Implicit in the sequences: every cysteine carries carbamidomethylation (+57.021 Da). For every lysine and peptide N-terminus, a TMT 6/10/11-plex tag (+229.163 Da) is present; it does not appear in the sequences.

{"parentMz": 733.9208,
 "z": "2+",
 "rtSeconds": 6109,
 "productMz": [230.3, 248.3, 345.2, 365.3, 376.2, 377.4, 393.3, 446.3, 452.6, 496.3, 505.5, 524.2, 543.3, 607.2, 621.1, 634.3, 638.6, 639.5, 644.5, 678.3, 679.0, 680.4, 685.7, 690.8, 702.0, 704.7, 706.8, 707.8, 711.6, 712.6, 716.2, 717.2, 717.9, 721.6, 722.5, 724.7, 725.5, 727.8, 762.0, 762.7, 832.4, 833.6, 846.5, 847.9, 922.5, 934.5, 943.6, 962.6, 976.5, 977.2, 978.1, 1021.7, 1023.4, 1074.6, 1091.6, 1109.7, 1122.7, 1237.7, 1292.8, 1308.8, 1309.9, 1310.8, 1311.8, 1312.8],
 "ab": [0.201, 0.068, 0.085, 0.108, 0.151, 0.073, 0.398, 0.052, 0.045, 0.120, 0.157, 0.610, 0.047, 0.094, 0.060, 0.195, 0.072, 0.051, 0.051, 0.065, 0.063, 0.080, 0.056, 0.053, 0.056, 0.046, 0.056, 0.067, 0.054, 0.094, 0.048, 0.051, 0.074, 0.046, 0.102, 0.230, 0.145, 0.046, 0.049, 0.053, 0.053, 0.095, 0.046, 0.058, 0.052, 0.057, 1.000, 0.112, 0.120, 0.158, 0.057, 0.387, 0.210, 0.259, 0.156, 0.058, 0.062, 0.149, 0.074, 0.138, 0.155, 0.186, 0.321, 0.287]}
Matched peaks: 376.2 y1 +K | 505.5 y2 +E | 634.3 y3 +E | 846.5 y5 +LV | 943.6 y6 +P | 1074.6 y7 +M | 393.3 b1 +Y | 524.2 b2 +M | 833.6 b5 +PLV | 962.6 b6 +E | 1091.6 b7 +E | 365.3 a1 | 496.3 a2 | 724.7 precursor-18^2
Assignment: YMPLVEEK (very strong)
Calculated mass: 1465.8256 Da | Mass error: +1.0 ppm | Matched intensity: 43% | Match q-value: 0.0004 | Protein: Notchless protein (PAPYR_284, A0ABQ8UX47) | Protein's organism: Paratrimastix pyriformis | Stretches of unproven order: L4-V5

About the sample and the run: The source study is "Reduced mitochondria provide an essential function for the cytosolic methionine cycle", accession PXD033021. Biological source: Paratrimastix pyriformis. Conditions of this sample: material: cells; tmt channels: differential centrifugation subcellular fractions (LOPIT). Proteins were subjected to digestion with trypsin. Instrument: Orbitrap Fusion (fragmentation by CID). Low-resolution MS/MS; allow 0.5 m/z on fragment masses.